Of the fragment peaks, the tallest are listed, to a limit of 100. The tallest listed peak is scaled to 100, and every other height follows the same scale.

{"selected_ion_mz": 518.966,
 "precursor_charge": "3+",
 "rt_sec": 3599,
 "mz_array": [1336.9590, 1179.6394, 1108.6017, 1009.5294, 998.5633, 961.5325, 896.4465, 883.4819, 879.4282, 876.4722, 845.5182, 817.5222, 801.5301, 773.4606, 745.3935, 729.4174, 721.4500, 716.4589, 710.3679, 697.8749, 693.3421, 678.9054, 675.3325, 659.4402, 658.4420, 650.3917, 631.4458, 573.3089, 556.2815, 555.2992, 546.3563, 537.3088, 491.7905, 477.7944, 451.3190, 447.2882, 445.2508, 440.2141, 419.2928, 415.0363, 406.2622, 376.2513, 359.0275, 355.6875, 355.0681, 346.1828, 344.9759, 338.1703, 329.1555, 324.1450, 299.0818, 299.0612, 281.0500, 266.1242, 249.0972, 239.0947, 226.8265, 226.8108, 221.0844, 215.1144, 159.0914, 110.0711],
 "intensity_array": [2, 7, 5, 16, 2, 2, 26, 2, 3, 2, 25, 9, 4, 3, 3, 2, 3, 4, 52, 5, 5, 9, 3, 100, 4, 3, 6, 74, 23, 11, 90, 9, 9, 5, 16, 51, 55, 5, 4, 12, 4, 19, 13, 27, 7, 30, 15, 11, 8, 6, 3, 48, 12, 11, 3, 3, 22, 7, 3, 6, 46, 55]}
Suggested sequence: [TMTpro]-AAVLWHQVGGGR
How sure: high, 99%
Could also be: none found
PTMs: a TMTpro tag on the N-terminus; Formula: C64[13C]7H112N20[15N]2O17; Share of listed intensity explained: 75%; Observed mass: 1553.876 Da
Fragment assignments:
* 110.0711 = imm H
* 159.0914 = imm W
* 215.1144 = y2-NH3+
* 266.1242 = internal-HQ
* 324.1450 = internal-WH
* 329.1555 = y4-NH3+
* 346.1828 = y4+
* 355.6875 = y7++
* 376.2513 = b1+
* 419.2928 = a2+
* 440.2141 = y8-NH3++
* 445.2508 = y5+
* 447.2882 = b2+
* 491.7905 = b6++
* 546.3563 = b3+
* 556.2815 = y6-NH3+
* 573.3089 = y6+
* 631.4458 = a4+
* 659.4402 = b4+
* 693.3421 = y7-NH3+
* 710.3679 = y7+
* 817.5222 = a5+
* 845.5182 = b5+
* 879.4282 = y8-NH3+
* 896.4465 = y8+
* 1009.5294 = y9+
* 1108.6017 = y10+
* 1179.6394 = y11+

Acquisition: The peptides result from digestion with trypsin. Which instrument? Orbitrap Fusion Lumos.